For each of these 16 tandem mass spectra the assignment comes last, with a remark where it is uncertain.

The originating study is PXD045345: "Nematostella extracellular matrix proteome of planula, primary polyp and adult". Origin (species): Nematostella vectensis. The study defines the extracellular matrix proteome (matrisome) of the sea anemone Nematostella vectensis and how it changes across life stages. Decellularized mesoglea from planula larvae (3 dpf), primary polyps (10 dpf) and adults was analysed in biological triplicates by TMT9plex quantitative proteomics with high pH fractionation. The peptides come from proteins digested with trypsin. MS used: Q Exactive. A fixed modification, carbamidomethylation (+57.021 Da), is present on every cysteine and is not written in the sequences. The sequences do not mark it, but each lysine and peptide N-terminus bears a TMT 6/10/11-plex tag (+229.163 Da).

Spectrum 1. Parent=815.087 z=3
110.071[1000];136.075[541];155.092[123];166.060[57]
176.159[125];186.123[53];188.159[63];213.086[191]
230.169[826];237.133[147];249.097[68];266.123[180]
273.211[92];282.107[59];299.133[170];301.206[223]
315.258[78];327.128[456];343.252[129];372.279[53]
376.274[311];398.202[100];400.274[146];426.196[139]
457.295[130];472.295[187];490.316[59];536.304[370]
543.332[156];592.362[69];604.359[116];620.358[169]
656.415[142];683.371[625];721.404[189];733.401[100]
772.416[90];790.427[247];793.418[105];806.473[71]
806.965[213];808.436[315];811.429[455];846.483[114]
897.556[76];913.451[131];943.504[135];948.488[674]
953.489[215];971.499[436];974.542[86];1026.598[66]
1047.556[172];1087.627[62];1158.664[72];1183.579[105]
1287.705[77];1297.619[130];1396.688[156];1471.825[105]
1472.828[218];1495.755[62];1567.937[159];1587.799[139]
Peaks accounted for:
376.274: y1
536.304: y2
683.371: y3
811.429: y4
948.488: y5
1047.556: y6
301.206: b1
400.274: b2
457.295: b3
620.358: b4
721.404: b5
808.436: b6
971.499: b7
1183.579: b9
1297.619: b10
1396.688: b11
1495.755: b12
793.418: y4-H2O
790.427: b6-H2O
953.489: b7-H2O
273.211: a1
372.279: a2
592.362: a4
943.504: a7
213.086: PD internal
237.133: VH internal
266.123: HQ internal
327.128: PDN internal
426.196: PDNV internal
110.071: imm. H
136.075: imm. Y
230.169: whole tag
Match: AVGYTSYPDNVVHQFCK
Confidence: 99%
Matched intensity: 72%
Peptide ends: one end was not made by the enzyme

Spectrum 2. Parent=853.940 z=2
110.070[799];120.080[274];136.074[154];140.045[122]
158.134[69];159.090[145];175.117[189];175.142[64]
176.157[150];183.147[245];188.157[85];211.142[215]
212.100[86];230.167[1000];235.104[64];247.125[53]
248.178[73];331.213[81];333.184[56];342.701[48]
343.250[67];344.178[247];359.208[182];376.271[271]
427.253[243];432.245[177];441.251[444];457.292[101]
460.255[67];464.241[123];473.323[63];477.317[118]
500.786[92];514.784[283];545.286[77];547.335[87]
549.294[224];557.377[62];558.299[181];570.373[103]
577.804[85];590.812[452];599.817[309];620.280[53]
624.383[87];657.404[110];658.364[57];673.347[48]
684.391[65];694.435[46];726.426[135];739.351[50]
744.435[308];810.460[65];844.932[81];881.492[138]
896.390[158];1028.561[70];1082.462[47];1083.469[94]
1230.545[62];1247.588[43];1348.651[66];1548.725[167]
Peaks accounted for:
376.271: y1
477.317: y2
624.383: y3
810.460: y4
359.208: b1
460.255: b2
620.280: b3
896.390: b5
1082.462: b6
331.213: a1
120.080: imm. F
159.090: imm. W
230.167: whole tag
1083.469: b6 isotope
Match: ETCFEWFTK with an M+1 precursor
Confidence: 90%
Matched intensity: 26%

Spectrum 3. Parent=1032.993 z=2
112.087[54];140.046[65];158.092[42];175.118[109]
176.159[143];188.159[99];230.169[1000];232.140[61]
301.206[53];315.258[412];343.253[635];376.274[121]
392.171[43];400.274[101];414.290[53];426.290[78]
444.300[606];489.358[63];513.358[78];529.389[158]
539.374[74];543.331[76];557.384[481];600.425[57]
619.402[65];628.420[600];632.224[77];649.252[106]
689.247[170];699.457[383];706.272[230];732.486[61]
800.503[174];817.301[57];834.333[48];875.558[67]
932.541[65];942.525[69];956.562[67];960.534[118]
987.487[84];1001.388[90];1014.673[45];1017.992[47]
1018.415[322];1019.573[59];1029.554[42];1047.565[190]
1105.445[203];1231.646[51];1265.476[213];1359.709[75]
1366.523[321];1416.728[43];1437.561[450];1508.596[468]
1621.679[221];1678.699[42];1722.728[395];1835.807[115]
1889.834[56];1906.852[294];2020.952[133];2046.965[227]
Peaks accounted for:
175.118: y1
232.140: y2
392.171: y3
649.252: y5
706.272: y6
834.333: y7
1018.415: y9
1105.445: y10
1265.476: y11
1366.523: y12
1437.561: y13
1508.596: y14
1621.679: y15
1722.728: y16
343.253: b1
444.300: b2
557.384: b3
628.420: b4
699.457: b5
800.503: b6
960.534: b7
1047.565: b8
1231.646: b10
1359.709: b11
1416.728: b12
158.092: y1-NH3
632.224: y5-NH3
689.247: y6-NH3
817.301: y7-NH3
1001.388: y9-NH3
426.290: b2-H2O
539.374: b3-H2O
942.525: b7-H2O
1029.554: b8-H2O
315.258: a1
529.389: a3
600.425: a4
932.541: a7
1019.573: a8
112.087: imm. R-NH3
230.169: whole tag
Match: LTLAATCSPSQGPCCGR
Confidence: 75%

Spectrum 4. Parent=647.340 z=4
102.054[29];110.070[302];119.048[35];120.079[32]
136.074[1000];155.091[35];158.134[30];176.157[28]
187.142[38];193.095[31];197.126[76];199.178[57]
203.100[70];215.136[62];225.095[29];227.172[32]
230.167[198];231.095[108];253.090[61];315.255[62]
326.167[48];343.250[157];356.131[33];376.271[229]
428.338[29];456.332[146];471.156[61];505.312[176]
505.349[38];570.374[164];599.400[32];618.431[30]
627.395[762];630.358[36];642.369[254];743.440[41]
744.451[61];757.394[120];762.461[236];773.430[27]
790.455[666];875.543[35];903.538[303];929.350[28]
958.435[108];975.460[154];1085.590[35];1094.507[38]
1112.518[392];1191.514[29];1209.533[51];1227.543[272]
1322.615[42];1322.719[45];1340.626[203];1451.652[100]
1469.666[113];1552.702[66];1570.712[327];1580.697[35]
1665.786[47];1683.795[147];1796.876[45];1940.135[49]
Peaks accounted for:
376.271: y1
505.312: y2
642.369: y3
757.394: y4
975.460: y5
1112.518: y6
1227.543: y7
1340.626: y8
1469.666: y9
1570.712: y10
1683.795: y11
1796.876: y12
343.250: b1
456.332: b2
570.374: b3
627.395: b4
790.455: b5
903.538: b6
958.435: y5-NH3
1094.507: y6-H2O
1209.533: y7-H2O
1322.615: y8-H2O
1451.652: y9-H2O
1552.702: y10-H2O
1665.786: y11-H2O
773.430: b5-NH3
315.255: a1
428.338: a2
599.400: a4
762.461: a5
875.543: a6
187.142: LT-CO internal
197.126: LT-H2O internal
199.178: LL-CO internal
203.100: TE-CO internal
215.136: LT internal
225.095: DH-CO internal
227.172: LL internal
231.095: TE internal
253.090: DH internal
356.131: HW(diox) internal
471.156: DHW(diox) internal
102.054: imm. E
110.070: imm. H
136.074: imm. Y
230.167: whole tag
Match: IINGYLLTEIDHW(diox)DHEK
Confidence: 90%
Matched intensity: 92%

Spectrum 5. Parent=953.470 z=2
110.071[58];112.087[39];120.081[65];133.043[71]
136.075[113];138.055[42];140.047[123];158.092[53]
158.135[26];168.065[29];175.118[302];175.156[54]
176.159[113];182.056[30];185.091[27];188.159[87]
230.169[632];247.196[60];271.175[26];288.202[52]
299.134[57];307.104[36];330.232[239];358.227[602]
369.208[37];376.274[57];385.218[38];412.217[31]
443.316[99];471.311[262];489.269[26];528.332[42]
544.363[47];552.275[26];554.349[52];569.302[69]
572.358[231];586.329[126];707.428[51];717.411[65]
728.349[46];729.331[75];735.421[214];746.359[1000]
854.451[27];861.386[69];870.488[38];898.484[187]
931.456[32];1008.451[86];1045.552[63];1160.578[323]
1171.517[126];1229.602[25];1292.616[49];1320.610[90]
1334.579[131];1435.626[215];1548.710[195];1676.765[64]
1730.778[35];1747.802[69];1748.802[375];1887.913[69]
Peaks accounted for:
175.118: y1
288.202: y2
586.329: y5
746.359: y6
861.386: y7
1008.451: y8
1171.517: y9
1334.579: y10
1435.626: y11
1548.710: y12
358.227: b1
471.311: b2
572.358: b3
735.421: b4
898.484: b5
1045.552: b6
1160.578: b7
1320.610: b8
158.092: y1-NH3
271.175: y2-NH3
385.218: y3-NH3
569.302: y5-NH3
728.349: y6-H2O
729.331: y6-NH3
554.349: b3-H2O
717.411: b4-H2O
330.232: a1
443.316: a2
544.363: a3
707.428: a4
870.488: a5
1292.616: a8
185.091: PS internal
299.134: PSN internal
412.217: PSNL internal
112.087: imm. R-NH3
120.081: imm. F
133.043: imm. C(cam)
136.075: imm. Y
230.169: whole tag
Match: QLTYYFDCPSNLR
Confidence: 99%
Matched intensity: 80%
Peptide ends: one end was not made by the enzyme

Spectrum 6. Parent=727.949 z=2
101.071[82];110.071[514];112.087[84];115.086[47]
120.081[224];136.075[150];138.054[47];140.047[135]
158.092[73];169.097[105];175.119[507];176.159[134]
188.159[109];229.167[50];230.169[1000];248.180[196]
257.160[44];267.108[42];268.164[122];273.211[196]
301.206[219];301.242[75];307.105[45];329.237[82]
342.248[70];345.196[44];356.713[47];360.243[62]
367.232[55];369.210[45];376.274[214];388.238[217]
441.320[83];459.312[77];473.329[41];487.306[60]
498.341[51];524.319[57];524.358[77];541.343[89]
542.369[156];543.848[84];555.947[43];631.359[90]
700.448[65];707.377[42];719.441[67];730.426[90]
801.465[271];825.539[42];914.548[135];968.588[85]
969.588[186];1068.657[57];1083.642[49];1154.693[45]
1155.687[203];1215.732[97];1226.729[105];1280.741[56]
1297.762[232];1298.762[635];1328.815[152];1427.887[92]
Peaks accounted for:
175.119: y1
541.343: y5
968.588: y10
1154.693: y12
301.206: b1
388.238: b2
487.306: b3
631.359: b5
730.426: b6
801.465: b7
914.548: b8
158.092: y1-NH3
257.160: y2-NH3
524.319: y5-NH3
273.211: a1
360.243: a2
459.312: a3
268.164: PAV internal
367.232: PAVV internal
112.087: imm. R-NH3
230.169: whole tag
Match: ASVGSVALPAVVR
Confidence: 99%
Matched intensity: 41%
Peptide ends: one end was not made by the enzyme

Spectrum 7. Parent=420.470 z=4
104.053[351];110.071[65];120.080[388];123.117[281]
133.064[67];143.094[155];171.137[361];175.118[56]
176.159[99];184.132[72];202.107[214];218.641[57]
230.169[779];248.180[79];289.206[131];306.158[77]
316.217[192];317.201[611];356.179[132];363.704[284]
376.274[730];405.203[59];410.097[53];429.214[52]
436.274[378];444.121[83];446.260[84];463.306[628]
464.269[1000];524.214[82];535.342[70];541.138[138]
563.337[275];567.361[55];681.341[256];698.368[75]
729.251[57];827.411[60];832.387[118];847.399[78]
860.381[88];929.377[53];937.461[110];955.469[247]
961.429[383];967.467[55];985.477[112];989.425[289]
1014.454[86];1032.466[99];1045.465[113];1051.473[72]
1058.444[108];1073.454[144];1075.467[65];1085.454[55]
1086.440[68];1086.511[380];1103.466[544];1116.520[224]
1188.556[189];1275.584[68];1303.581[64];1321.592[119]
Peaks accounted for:
376.274: y1
463.306: y2
429.214: y5++
985.477: y6
1116.520: y7
317.201: b1
464.269: b2
563.337: b3
989.425: b6
1103.466: b7
1303.581: b9
967.467: y6-H2O
446.260: b2-H2O
1085.454: b7-H2O
1086.440: b7-NH3
289.206: a1
436.274: a2
535.342: a3
961.429: a6
1075.467: a7
1275.584: a9
104.053: imm. M
120.080: imm. F
230.169: whole tag
Match: SFVMQENISK, carrying a potassium ion in place of a proton (+37.956 Da) at an undetermined site
Confidence: 90%

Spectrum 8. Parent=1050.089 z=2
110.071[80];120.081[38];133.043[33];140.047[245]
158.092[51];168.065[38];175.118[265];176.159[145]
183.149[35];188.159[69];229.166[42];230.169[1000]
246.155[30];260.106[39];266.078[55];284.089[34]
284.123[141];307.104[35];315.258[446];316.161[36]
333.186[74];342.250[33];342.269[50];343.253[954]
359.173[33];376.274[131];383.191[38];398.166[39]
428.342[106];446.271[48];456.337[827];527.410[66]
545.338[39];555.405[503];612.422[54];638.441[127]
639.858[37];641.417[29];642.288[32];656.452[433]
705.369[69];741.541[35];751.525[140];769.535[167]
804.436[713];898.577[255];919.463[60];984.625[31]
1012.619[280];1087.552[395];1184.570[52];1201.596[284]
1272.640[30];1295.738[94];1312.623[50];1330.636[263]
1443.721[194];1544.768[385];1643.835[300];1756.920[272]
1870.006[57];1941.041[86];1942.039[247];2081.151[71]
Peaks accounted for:
175.118: y1
246.155: y2
333.186: y3
446.271: y4
545.338: y5
705.369: y6
804.436: y7
919.463: y8
1087.552: y10
1201.596: y11
1330.636: y12
1443.721: y13
1544.768: y14
1643.835: y15
1756.920: y16
343.253: b1
456.337: b2
555.405: b3
656.452: b4
769.535: b5
898.577: b6
1012.619: b7
1295.738: b10
158.092: y1-NH3
316.161: y3-NH3
1184.570: y11-NH3
1312.623: y12-H2O
638.441: b4-H2O
751.525: b5-H2O
315.258: a1
428.342: a2
527.410: a3
741.541: a5
984.625: a7
260.106: VC internal
284.123: PAD internal
359.173: VCV internal
383.191: PADV internal
398.166: NPAD internal
642.288: PADVCV internal
133.043: imm. C(cam)
230.169: whole tag
Match: IIVTIENPADVCVISAR
Confidence: 99%
Matched intensity: 85%

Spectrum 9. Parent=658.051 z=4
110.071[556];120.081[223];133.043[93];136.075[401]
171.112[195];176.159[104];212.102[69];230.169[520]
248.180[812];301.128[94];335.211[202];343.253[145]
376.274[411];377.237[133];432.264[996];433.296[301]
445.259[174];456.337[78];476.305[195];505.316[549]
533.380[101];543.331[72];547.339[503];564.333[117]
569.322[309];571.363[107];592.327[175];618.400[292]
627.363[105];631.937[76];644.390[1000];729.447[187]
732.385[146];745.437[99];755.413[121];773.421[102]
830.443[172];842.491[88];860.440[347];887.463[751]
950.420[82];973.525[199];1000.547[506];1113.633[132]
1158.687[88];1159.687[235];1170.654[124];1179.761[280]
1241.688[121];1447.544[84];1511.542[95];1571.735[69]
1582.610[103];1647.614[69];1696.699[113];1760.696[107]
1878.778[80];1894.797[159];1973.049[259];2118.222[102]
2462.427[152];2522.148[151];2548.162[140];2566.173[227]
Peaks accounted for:
376.274: y1
433.296: y2
547.339: y3
644.390: y4
745.437: y5
842.491: y6
445.259: b3
592.327: b4
1511.542: b11
627.363: y4-NH3
950.420: b7-CH4SO
1447.544: b11-CH4SO
564.333: a4
120.081: imm. F
133.043: imm. C(cam)
136.075: imm. Y
230.169: whole tag
Match: AGSFM(ox)CDCEIGYLPTPNGK, carrying a calcium ion in place of two protons (+37.947 Da) at an undetermined site
Confidence: 90%

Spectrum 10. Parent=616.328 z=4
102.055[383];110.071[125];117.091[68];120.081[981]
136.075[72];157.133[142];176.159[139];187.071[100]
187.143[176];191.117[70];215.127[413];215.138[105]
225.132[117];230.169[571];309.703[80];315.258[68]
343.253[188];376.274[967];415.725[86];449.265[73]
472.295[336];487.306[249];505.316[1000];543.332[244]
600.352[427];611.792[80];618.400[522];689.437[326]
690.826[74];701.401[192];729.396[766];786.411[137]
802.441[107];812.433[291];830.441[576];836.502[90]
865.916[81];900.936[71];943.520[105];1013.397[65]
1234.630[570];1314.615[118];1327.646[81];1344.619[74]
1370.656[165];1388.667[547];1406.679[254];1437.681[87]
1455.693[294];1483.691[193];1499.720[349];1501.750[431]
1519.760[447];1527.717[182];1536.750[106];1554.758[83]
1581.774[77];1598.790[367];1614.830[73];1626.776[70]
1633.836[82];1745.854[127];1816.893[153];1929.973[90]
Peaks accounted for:
376.274: y1
505.316: y2
618.400: y3
309.703: y3++
689.437: y4
836.502: y5
1406.679: y11
1519.760: y12
343.253: b1
472.295: b2
543.332: b3
600.352: b4
729.396: b5
830.441: b6
943.520: b7
1527.717: b13
1626.776: b14
487.306: y2-H2O
1388.667: y11-H2O
1501.750: y12-H2O
1614.830: y13-H2O
812.433: b6-H2O
315.258: a1
701.401: a5
1499.720: a13
1598.790: a14
187.071: GE internal
187.143: TI-CO internal
215.138: TI internal
102.055: imm. E
120.081: imm. F
230.169: whole tag
Match: LEAGETIIGDGGFVFALEK with a calcium ion in place of two protons (+37.947 Da); the site is not settled
Confidence: 90%

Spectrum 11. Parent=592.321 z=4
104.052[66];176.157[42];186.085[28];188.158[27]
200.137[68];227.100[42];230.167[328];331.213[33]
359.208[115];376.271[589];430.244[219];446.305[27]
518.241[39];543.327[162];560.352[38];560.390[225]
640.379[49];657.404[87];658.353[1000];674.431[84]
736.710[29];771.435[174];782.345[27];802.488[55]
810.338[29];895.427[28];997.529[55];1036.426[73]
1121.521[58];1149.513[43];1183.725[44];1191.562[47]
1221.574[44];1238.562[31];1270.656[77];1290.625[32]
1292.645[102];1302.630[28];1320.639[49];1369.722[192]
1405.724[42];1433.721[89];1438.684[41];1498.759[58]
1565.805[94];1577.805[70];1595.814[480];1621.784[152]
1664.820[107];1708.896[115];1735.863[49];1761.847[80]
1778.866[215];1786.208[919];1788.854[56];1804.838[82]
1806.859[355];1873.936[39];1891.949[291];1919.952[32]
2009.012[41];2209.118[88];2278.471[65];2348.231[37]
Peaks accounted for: none made
Match: unknown

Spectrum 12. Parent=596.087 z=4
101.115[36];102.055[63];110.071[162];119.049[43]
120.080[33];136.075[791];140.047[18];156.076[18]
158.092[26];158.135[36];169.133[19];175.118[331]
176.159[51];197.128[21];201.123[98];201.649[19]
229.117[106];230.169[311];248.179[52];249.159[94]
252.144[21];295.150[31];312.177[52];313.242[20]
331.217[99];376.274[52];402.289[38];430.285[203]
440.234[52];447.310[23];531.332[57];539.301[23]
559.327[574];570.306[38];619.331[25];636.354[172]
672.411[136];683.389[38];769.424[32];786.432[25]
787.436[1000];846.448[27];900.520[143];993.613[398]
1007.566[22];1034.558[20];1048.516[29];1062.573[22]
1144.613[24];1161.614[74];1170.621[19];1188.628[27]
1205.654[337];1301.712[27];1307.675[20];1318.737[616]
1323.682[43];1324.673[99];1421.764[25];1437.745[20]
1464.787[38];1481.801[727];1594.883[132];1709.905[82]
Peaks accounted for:
175.118: y1
312.177: y2
440.234: y3
539.301: y4
636.354: y5
993.613: y6
1205.654: y8
1318.737: y9
1481.801: y10
1594.883: y11
1709.905: y12
331.217: b1
430.285: b2
559.327: b3
672.411: b4
787.436: b5
900.520: b6
158.092: y1-NH3
295.150: y2-NH3
619.331: y5-NH3
1188.628: y8-NH3
1301.712: y9-NH3
846.448: y12-H2O++
769.424: b5-H2O
402.289: a2
531.332: a3
169.133: PV-CO internal
197.128: PV internal
201.123: VE-CO internal
229.117: VE internal
570.306: N(-nh3)DK internal
683.389: LN(-nh3)DK internal
102.055: imm. E
110.071: imm. H
136.075: imm. Y
230.169: whole tag
Match: TVELDIYLN(-nh3)DKPVQHR
Confidence: 75%

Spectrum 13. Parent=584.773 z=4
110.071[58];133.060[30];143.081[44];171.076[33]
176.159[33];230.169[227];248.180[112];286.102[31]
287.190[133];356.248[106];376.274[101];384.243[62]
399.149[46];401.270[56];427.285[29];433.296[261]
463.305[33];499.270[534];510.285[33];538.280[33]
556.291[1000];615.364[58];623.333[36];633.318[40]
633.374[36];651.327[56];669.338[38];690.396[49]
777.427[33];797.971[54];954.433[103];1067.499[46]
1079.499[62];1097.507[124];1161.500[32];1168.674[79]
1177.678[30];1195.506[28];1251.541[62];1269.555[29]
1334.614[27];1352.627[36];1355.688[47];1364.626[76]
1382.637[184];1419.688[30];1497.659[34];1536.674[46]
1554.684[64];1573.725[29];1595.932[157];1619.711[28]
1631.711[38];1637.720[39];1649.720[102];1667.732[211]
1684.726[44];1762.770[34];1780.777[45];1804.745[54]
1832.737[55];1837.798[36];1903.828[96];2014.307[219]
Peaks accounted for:
376.274: y1
633.374: y3
690.396: y4
777.427: y5
615.364: y3-H2O
230.169: whole tag
Match: VQEM(ox)MLETNEASGQEK, carrying a calcium ion in place of two protons (+37.947 Da) at an undetermined site
Confidence: 20%
Not ruled out: VQEMM(ox)LETNEASGQEK plus a calcium ion in place of two protons (+37.947 Da), site not determined 15%
Same sequence; the site is what is uncertain.

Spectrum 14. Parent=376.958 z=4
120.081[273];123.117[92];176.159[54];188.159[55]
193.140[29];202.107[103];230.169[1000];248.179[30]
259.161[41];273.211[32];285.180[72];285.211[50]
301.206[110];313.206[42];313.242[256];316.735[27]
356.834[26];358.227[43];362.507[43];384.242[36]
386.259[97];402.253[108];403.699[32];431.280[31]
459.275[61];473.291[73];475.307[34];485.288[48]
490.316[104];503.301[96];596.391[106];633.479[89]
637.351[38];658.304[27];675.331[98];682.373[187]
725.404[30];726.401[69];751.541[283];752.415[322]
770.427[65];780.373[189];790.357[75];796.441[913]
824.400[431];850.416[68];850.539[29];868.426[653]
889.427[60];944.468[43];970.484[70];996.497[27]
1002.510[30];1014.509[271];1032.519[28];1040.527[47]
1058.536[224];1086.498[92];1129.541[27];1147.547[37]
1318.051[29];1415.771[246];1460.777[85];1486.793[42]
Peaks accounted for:
490.316: y2
790.357: y4
889.427: y5
1002.510: y6
301.206: b1
402.253: b2
503.301: b3
868.426: b6
1129.541: b8
473.291: y2-NH3
384.242: b2-H2O
485.288: b3-H2O
850.416: b6-H2O
273.211: a1
475.307: a3
120.081: imm. F
230.169: whole tag
Match: ATTIVDFNK + a calcium ion in place of two protons (+37.947 Da) (site open)
Confidence: 90%

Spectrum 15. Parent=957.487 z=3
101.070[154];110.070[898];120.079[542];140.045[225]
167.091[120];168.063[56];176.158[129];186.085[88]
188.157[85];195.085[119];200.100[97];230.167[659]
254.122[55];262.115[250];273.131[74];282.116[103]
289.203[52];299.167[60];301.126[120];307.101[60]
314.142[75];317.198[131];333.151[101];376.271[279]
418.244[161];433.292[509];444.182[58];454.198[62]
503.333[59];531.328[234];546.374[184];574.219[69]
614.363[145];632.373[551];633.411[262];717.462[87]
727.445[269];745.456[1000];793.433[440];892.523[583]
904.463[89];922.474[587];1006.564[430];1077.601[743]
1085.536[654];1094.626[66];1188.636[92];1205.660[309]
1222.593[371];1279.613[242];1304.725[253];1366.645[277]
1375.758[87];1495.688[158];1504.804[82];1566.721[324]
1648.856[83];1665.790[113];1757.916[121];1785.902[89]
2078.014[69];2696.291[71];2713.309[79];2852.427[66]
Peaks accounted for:
376.271: y1
433.292: y2
546.374: y3
633.411: y4
793.433: y5
922.474: y6
1085.536: y7
1222.593: y8
1279.613: y9
1366.645: y10
1495.688: y11
1566.721: y12
1665.790: y13
317.198: b1
418.244: b2
531.328: b3
632.373: b4
745.456: b5
892.523: b6
1006.564: b7
1077.601: b8
1205.660: b9
1304.725: b10
1375.758: b11
1504.804: b12
1648.856: b14
1785.902: b15
2078.014: b17
904.463: y6-H2O
614.363: b4-H2O
727.445: b5-H2O
1188.636: b9-NH3
289.203: a1
503.333: a3
717.462: a5
1757.916: a15
167.091: GH-CO internal
186.085: NA internal
195.085: GH internal
200.100: AQ internal
262.115: FN internal
273.131: HY-CO internal
282.116: SGH internal
299.167: AQV internal
301.126: HY internal
314.142: NAQ internal
333.151: FNA internal
101.070: imm. Q
110.070: imm. H
120.079: imm. F
230.167: whole tag
Match: STLTIFNAQVAESGHYECSLGK
Confidence: 99%
Matched intensity: 93%

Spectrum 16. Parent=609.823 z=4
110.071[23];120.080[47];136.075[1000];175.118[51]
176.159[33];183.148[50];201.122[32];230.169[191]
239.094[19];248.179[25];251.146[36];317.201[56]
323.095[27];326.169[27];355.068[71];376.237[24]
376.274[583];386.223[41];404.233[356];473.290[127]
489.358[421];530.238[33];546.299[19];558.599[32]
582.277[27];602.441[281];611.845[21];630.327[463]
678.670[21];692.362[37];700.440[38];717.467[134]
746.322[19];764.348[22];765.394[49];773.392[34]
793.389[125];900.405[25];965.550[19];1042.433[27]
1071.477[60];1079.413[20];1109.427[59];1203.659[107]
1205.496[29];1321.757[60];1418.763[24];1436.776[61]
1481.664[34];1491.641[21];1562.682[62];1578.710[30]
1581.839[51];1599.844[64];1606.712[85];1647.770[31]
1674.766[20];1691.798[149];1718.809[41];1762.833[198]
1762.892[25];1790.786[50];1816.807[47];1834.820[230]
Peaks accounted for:
376.274: y1
489.358: y2
602.441: y3
717.467: y4
317.201: b1
404.233: b2
630.327: b4
793.389: b5
1109.427: b7
1606.712: b12
1834.820: b14
700.440: y4-NH3
386.223: b2-H2O
1816.807: b14-H2O
376.237: a2
473.290: a3
765.394: a5
201.122: IS internal
326.169: PID internal
136.075: imm. Y
230.169: whole tag
Match: SSPEYYDVISTPIDLLK with a potassium ion in place of a proton (+37.956 Da); the site is not settled
Confidence: 90%